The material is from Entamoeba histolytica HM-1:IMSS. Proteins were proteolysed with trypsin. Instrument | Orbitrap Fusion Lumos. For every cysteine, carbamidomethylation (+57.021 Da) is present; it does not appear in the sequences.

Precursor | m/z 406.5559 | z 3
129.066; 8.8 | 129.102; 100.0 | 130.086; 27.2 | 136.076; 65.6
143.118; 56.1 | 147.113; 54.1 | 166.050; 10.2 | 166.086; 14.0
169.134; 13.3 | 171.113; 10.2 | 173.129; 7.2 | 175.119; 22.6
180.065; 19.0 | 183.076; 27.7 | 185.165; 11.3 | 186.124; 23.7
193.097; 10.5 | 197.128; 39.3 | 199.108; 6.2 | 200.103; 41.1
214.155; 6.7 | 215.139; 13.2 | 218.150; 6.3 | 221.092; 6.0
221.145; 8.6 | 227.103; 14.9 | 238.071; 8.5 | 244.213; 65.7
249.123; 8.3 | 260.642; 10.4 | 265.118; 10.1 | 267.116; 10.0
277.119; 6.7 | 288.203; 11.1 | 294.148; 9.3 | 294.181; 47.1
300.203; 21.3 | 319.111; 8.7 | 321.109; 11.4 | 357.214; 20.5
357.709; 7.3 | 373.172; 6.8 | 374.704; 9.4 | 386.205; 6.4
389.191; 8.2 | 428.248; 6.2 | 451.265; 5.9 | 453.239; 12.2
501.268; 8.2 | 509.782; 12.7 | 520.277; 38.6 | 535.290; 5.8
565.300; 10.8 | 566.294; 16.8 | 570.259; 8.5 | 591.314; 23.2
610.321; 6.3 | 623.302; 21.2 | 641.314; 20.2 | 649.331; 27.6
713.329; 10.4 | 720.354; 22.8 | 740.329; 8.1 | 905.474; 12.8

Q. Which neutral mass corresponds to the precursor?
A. Evaluating 3 × (m/z − 1.00728) gives 1216.646 Da.

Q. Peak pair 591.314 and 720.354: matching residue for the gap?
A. Here the gap is 129.040, a match for glutamate (E) with its residue mass of 129.043.

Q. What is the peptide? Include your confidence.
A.
1. AQIGKEAPEFK | 99%

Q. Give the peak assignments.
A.
mz,ion
129.10,y(1)-H2O
147.11,y(1)
294.18,y(2)
200.10,b(2)
520.28,y(4)
183.08,b(2)-NH3
130.09,y(1)-NH3
591.31,y(5)
720.35,y(6)
905.47,y(8)
509.78,y(9) 2+
453.24,y(8) 2+
565.30,y(10)-NH3 2+
260.64,y(4) 2+
501.27,y(9)-NH3 2+
386.21,int GKEA
610.32,b(6)-NH3
428.25,int IGKE

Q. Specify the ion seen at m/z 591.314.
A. The m/z 591.314 peak is y(5), meaning the last 5 residues (APEFK), charge 1+.

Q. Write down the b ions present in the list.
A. b2.

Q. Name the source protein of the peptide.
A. Putative peroxiredoxin (P19476), residues 41 to 51 (not unique: other genes encoding it, 7).